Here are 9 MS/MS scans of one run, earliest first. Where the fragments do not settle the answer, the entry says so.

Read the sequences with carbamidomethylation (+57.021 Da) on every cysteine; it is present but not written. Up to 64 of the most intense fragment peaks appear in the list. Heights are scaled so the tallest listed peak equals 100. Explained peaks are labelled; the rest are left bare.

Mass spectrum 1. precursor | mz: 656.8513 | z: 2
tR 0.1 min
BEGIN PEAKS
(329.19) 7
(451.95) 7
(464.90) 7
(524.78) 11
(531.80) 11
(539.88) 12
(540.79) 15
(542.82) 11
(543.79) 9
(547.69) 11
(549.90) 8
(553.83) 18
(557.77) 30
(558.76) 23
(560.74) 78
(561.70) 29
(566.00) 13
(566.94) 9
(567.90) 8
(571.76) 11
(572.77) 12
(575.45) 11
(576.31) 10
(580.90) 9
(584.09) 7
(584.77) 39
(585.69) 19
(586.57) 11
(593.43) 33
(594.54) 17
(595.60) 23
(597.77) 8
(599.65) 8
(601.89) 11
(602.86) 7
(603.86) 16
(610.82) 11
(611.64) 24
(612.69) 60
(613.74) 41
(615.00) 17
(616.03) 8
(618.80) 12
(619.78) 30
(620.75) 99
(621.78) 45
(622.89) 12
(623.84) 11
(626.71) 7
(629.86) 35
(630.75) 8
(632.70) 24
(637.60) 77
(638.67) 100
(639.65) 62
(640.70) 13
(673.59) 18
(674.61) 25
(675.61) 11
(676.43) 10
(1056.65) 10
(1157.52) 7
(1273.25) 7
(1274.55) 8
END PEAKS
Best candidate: none found

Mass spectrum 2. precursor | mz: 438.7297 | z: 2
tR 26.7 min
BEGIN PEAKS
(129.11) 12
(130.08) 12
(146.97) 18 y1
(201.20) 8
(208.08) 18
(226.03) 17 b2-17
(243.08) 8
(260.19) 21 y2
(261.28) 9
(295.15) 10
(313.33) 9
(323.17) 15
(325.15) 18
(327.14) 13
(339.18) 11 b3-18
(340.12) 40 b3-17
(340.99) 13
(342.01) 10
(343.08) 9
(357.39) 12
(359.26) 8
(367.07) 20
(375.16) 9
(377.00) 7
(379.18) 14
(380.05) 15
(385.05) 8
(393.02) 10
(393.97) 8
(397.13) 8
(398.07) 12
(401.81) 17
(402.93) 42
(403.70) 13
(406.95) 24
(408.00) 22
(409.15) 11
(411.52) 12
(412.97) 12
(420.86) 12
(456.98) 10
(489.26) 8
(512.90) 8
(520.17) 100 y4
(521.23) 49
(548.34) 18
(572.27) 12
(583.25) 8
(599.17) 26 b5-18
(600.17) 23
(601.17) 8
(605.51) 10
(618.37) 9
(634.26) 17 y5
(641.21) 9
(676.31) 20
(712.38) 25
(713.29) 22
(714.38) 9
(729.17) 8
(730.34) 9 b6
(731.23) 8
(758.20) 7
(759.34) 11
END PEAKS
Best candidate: QNNPYIK
Est. probability: 80%
Next best: none in contention

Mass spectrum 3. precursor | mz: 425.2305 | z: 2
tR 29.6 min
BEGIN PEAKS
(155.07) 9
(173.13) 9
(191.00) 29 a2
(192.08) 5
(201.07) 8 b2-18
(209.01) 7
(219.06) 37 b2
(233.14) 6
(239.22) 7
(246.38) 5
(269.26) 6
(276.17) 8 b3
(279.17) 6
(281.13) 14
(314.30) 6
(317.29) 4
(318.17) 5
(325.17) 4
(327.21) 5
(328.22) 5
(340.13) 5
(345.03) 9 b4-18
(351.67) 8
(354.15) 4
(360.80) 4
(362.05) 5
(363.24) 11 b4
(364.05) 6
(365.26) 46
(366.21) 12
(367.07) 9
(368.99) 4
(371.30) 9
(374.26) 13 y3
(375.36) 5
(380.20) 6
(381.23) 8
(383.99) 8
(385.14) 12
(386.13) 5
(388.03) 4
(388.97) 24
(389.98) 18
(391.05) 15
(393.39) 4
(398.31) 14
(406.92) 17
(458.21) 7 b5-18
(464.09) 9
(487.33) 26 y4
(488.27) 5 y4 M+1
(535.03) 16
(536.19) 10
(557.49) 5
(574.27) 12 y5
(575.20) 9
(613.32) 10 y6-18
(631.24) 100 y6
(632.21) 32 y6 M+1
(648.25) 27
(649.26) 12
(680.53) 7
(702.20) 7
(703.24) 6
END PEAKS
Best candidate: FAGSIQAR
Est. probability: 95%
Next best: none in contention
Taxon: Pseudomonas putida
Order taken from the database: F1-A2, Q6-R8

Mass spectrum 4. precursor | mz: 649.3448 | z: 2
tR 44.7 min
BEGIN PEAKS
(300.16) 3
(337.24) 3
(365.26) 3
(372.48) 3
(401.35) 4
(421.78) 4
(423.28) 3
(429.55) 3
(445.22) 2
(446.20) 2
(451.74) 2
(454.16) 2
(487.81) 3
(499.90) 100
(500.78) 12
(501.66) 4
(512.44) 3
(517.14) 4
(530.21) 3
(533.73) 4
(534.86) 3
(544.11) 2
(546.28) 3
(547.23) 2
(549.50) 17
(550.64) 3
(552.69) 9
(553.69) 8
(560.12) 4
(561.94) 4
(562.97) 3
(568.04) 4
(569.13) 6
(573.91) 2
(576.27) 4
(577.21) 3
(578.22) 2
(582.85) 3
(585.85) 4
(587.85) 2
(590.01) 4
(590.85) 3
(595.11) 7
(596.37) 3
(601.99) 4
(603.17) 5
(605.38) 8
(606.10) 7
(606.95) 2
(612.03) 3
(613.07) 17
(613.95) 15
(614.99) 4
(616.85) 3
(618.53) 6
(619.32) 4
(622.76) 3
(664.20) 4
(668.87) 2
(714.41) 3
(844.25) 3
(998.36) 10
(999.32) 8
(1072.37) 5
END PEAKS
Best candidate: unassigned

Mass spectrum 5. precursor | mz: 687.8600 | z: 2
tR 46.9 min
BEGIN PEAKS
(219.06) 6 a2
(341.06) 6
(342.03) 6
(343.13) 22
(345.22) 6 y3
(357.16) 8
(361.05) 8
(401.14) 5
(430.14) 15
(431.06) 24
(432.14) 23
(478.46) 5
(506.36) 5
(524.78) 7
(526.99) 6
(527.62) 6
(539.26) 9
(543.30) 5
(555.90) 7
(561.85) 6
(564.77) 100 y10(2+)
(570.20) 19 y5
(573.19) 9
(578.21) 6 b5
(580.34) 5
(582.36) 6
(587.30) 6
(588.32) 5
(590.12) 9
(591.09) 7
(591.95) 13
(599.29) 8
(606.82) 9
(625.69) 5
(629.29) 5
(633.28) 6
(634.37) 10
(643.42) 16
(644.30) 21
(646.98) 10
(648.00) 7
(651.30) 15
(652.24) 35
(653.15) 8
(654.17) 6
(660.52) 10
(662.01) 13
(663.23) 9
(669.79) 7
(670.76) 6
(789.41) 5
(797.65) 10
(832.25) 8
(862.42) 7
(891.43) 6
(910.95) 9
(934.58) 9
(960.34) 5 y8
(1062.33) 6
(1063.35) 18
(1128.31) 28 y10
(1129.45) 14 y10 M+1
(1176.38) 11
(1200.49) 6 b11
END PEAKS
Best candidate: M[Oxidation]VPAYNLPQAVR
Est. probability: 80%
Next best: none in contention

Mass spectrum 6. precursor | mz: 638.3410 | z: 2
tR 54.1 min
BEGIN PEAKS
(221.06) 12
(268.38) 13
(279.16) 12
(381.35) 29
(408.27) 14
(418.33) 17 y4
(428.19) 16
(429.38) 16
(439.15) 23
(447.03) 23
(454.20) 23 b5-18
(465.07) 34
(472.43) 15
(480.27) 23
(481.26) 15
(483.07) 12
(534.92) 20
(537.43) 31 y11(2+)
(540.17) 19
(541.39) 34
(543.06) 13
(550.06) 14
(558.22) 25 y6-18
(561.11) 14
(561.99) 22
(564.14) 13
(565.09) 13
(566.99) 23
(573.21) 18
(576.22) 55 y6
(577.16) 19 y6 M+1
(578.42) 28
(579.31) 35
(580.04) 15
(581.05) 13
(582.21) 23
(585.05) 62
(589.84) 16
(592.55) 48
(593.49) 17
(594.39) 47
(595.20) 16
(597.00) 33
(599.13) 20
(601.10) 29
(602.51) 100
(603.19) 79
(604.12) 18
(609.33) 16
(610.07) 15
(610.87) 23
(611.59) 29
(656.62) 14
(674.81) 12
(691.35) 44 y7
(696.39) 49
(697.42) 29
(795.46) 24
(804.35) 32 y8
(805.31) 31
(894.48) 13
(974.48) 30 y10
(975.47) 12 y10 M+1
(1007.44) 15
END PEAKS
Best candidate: DSVGLLDASTLGK
Est. probability: 80%
Next best: none in contention

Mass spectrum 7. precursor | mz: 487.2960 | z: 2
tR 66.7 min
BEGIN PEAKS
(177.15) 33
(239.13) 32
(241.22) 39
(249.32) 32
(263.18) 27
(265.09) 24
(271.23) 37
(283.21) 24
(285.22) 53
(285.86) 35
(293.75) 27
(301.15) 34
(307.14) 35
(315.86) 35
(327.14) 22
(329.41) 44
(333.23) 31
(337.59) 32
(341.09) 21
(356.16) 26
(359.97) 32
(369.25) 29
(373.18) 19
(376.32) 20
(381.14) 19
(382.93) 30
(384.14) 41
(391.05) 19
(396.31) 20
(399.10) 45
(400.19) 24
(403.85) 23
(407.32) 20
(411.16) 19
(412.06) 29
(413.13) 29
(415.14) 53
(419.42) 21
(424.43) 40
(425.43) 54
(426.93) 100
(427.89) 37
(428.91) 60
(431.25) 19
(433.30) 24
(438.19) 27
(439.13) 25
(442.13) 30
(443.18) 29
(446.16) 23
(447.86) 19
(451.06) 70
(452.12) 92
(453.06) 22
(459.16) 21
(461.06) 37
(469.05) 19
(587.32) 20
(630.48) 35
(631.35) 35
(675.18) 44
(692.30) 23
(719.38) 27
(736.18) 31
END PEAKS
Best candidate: no confident match

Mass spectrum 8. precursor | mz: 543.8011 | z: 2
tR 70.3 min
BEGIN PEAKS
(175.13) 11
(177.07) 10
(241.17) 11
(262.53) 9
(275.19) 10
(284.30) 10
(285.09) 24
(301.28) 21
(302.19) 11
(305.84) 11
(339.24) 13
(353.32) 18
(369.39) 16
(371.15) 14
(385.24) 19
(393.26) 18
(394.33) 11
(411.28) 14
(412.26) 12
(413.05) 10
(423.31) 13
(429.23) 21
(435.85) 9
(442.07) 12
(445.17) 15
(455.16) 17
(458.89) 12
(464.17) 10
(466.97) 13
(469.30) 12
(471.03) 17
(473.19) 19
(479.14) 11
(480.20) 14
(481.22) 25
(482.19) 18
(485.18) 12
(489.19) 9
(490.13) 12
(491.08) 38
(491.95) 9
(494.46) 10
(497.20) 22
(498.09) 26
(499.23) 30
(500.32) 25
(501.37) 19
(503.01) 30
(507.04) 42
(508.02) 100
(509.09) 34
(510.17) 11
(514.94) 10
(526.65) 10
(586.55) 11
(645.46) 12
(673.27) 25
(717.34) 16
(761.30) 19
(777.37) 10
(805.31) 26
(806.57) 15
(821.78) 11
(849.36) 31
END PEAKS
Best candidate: no confident match

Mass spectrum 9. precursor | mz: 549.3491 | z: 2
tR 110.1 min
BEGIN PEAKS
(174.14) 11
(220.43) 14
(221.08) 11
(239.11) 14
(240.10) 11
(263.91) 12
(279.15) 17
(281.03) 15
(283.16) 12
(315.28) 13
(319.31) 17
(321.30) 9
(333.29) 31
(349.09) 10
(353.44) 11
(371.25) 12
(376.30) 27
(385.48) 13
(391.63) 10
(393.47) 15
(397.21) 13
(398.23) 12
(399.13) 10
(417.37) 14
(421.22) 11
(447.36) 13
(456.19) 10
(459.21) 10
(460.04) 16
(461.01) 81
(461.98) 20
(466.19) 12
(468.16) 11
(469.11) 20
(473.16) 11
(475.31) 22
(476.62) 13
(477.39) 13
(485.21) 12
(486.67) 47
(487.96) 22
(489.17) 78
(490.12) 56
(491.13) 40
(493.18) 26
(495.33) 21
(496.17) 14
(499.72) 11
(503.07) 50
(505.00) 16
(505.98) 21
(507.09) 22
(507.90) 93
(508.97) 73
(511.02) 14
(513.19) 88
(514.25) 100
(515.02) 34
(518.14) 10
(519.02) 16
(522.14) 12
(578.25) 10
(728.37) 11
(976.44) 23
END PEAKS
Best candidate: no confident match

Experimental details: Source species: Pseudomonas putida KT2440. The study identifies proteins interacting with the PHA granule phasin PhaF in Pseudomonas putida KT2440 by His6-PhaF pull-down compared with no-bait controls on Ni-Sepharose. Separately, the PHA granule-associated proteome was determined using granules isolated by glycerol or sucrose gradient methods from cells grown under nitrogen-limited, PHA-accumulating conditions. The protein sample was treated with trypsin for digestion. Fragmentation was carried out by CID, with LTQ Orbitrap Velos as the instrument. The fragment scans are low resolution (about ±0.5 m/z).